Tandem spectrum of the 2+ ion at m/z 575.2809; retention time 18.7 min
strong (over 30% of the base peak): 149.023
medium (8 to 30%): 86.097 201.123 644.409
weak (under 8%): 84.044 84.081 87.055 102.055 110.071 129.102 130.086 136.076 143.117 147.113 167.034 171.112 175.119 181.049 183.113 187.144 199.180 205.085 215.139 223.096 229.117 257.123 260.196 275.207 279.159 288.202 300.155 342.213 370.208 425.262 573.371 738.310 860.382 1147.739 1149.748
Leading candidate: IGAAVTQSDC[Carbamidomethyl]K 0.90
Mods: carbamidomethylation on C10 | Molecular formula: C46H80N14O18S | Precursor error: -2.0 ppm | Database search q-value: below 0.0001 | From protein: Choline dehydrogenase (A0A5K4F0H9) | Stretches of unproven order: I1-G2, A3-V5, T6-C10
Labelled peaks:
84.044	imm(Q-NH3)
84.081	imm(K-NH3)
86.097	imm(L/I)
129.102	y1-H2O
130.086	y1-NH3
143.117	a2
147.113	y1
171.112	b2
738.310	y6

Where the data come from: The origin of the sample is Schistosoma mansoni. Enzyme used for proteolysis: trypsin.